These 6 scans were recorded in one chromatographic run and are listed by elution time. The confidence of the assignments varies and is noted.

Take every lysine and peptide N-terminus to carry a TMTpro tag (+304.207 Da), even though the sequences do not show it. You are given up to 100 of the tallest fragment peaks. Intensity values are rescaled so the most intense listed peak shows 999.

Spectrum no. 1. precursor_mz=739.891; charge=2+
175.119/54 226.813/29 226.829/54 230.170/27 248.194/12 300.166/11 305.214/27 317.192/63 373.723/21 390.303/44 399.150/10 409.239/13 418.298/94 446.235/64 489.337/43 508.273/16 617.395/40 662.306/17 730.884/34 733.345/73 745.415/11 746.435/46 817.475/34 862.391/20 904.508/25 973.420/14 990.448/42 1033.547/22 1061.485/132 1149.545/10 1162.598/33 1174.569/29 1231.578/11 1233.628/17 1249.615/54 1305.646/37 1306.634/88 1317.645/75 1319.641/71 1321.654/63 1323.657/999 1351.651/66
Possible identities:
1) LATDEEAQAAR, 0.80
Peaks accounted for:
- y10, 1061.485
- b1, 418.298
- y3, 317.192
- y1, 175.119
- a1, 390.303
- b2, 489.337
- y9, 990.448
- parent-H2O++, 730.884
- b8, 1162.598
- cleaved tag, 305.214
- b9, 1233.628
- y9-NH3, 973.420
- y3-NH3, 300.166

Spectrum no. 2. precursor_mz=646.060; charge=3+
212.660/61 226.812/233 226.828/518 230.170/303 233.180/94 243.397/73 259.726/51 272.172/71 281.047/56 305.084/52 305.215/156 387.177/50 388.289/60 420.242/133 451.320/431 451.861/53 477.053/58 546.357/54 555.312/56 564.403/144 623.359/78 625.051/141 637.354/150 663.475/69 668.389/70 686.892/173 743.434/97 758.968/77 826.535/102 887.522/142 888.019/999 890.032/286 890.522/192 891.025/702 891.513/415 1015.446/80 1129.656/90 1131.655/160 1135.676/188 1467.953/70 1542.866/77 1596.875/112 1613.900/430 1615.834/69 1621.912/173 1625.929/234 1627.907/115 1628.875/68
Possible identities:
1) DGNSKYVLK, 0.85
Peaks accounted for:
- y1, 451.320
- b7++, 686.892
- cleaved tag, 305.215
- b6++, 637.354
- y2, 564.403
- b1, 420.242
- y4, 826.535
- b8++, 743.434
- y8++, 758.968
- y3, 663.475

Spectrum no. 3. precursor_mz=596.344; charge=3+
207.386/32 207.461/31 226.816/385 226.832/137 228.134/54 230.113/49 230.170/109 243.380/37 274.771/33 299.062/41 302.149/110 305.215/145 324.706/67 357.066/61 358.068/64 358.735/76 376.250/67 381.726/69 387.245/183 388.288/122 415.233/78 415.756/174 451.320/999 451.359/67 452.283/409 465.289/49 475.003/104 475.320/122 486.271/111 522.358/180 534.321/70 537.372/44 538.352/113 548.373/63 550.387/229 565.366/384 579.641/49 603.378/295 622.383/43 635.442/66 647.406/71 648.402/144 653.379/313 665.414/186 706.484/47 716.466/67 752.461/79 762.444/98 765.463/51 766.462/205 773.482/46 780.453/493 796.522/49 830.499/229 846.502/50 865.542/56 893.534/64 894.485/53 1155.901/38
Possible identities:
1) FLTNLNDDVK, 0.95
Peaks accounted for:
- y1, 451.320
- b4, 780.453
- b1, 452.283
- b2, 565.366
- y2, 550.387
- y3, 665.414
- cleaved tag, 305.215
- b3-H2O, 648.402
- b4-H2O, 762.444
- a4, 752.461
- y3-H2O, 647.406
- b5, 893.534
- a5, 865.542
- int(NL), 228.134
- y5, 894.485
- a2, 537.372

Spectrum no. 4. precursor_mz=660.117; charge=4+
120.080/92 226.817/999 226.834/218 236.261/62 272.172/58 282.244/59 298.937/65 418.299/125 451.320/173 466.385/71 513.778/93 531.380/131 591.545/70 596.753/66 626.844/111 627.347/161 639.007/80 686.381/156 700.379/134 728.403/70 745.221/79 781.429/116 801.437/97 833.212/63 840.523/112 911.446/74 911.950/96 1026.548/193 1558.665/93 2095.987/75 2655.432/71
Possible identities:
1) LIHATPEEGFLVPQLVNHYR, 0.90
Peaks accounted for:
- y8, 1026.548
- b9++ isotope, 627.347
- b10++, 700.379
- b2, 531.380
- b1, 418.299
- b5, 840.523
- b9++, 626.844
- y6, 801.437
- y8++, 513.778
- Imm-F, 120.080

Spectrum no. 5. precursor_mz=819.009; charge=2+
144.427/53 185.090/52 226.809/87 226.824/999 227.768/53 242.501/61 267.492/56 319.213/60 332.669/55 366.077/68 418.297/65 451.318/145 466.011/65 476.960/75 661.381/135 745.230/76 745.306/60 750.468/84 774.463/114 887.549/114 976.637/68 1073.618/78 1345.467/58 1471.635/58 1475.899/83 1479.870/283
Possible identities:
1) LQDIIGELK, 0.90
Peaks accounted for:
- y1, 451.318
- b3, 661.381
- b5, 887.549
- b4, 774.463
- y4, 750.468
- b7, 1073.618
- y6, 976.637
- b1, 418.297

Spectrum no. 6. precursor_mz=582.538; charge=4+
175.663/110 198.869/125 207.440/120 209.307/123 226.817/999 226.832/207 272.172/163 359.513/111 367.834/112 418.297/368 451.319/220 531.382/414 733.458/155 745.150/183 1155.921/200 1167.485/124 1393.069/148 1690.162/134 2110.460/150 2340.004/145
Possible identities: unidentified

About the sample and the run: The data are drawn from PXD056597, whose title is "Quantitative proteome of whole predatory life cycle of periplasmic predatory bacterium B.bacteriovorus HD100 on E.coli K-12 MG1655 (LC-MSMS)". Species sampled: Bdellovibrio bacteriovorus HD100. Recorded for this sample: strain: HD100 and K-12 MG1655; material: cell pellet; genotype: wild type; medium: Ca/HEPES buffer. Protein digestion was performed with trypsin. MS/MS acquired on Orbitrap Fusion Lumos.